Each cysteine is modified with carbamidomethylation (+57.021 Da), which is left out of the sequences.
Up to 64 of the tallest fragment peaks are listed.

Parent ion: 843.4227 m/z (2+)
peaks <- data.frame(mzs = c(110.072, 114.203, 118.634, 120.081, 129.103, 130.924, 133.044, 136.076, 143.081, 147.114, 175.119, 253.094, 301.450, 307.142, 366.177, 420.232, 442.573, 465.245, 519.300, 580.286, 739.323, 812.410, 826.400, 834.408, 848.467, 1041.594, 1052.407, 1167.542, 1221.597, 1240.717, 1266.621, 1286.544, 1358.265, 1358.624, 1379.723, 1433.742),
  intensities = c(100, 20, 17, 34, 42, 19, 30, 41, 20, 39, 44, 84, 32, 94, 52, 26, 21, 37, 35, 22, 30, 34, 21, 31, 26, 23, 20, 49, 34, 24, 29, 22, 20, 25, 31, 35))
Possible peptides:
1. HDLVNCVTLDVICK (confidence 99%)
Modified residues: only the fixed ones
Molecular formula: C71H120N20O23S2
Calculated monoisotopic mass: 1684.8277 Da
Precursor mass error: +1.9 ppm
Matched intensity: 64%
Cleavages seen: 9 of 13
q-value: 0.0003
Specificity: one end was not made by the enzyme
Residues the ladder does not order: H1-D2, N5-C6, T8-D10
Ion assignments:
- 110.072: Imm-H
- 129.103: y1-H2O
- 133.044: Imm-C(cam)
- 147.114: y1
- 253.094: b2
- 307.142: y2
- 366.177: b3
- 420.232: y3
- 465.245: b4
- 519.300: y4
- 739.323: b6
- 834.408: parent-H2O^2
- 848.467: y7
- 1167.542: b10
- 1221.597: y10
- 1266.621: b11
- 1379.723: b12
- 1433.742: y12

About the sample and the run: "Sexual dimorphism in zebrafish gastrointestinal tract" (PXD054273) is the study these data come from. Species: Danio rerio. Sample details: material: gastrointestinal tract. Enzymatic digestion was performed using trypsin. Acquisition: HCD on Q Exactive HF.